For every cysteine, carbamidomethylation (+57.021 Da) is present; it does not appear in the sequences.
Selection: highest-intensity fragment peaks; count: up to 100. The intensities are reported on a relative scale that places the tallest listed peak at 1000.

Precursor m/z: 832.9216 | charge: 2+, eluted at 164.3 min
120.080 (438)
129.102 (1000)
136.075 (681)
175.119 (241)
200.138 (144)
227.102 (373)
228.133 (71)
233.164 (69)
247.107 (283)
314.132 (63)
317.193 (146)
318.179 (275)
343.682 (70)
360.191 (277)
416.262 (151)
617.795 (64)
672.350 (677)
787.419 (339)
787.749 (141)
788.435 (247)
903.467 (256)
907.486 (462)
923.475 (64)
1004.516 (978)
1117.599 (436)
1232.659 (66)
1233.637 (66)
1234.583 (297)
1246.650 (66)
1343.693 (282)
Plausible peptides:
- FSSPELTDCLVVAAR: 0.99
PTMs: only the fixed ones
Formula: C72H117N19O24S
Explained intensity: 50%
Bond coverage: 9 of 14
From protein: Chemotaxis protein (PP_0802, Q88PP6)
Position in protein: 278-292
Measured neutral mass: 1663.829 Da
Identified fragments: y9 1004.52, y12(2+) 672.35, imm F 120.08, y10 1117.60, internal PE 227.10, y12 1343.69, y8 903.47, y7 788.44, y1 175.12, y4 416.26, y3 317.19, y11 1246.65, internal SPE 314.13

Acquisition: The material is from Pseudomonas putida KT2440. Sample details: strain: PaW85 (KT2440 isogenic); material: whole cells; genotype: rluA deletion; medium: M9 glucose + casamino acids; time: mid-log phase. Enzyme used for proteolysis: trypsin. Measurements were performed with LTQ Orbitrap XL as the instrument.